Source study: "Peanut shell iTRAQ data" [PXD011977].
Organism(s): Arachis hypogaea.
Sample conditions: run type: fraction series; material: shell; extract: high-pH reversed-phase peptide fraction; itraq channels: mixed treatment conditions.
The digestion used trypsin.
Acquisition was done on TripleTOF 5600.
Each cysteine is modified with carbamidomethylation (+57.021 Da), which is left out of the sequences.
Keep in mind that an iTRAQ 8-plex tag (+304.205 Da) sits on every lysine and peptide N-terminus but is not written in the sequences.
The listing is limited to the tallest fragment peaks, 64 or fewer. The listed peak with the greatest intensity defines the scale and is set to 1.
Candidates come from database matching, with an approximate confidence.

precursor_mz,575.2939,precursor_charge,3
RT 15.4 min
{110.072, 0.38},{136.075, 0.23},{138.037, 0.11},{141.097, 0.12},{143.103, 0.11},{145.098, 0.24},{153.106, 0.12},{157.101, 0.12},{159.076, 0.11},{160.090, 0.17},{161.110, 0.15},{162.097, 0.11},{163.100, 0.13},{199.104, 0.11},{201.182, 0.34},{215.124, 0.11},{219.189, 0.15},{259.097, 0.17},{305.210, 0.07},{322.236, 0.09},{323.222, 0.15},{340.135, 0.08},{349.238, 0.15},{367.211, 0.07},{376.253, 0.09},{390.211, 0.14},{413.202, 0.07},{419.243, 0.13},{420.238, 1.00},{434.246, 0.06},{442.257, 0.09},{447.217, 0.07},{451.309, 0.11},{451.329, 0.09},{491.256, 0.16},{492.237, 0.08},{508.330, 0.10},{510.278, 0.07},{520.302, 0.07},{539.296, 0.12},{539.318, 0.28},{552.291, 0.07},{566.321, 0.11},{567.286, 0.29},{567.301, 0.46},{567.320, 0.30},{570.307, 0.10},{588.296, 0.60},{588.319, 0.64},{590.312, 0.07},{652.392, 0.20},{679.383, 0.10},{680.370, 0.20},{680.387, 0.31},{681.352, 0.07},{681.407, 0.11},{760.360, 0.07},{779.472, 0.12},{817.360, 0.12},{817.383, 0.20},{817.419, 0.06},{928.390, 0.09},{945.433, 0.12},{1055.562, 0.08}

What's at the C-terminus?
R (arginine).

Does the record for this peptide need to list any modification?
No, none to report.

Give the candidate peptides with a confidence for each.
DFIVQGGDPTGTGR, probability 99%

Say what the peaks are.
420.238 b1
588.319 y6
567.301 b2
680.387 b3
539.318 a2
817.383 y9
652.392 a3
491.256 y5
390.211 y4
779.472 b4
945.433 y10
570.307 y6-H2O
928.390 y10-NH3
760.360 y8
305.210 whole tag

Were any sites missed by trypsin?
No site was missed.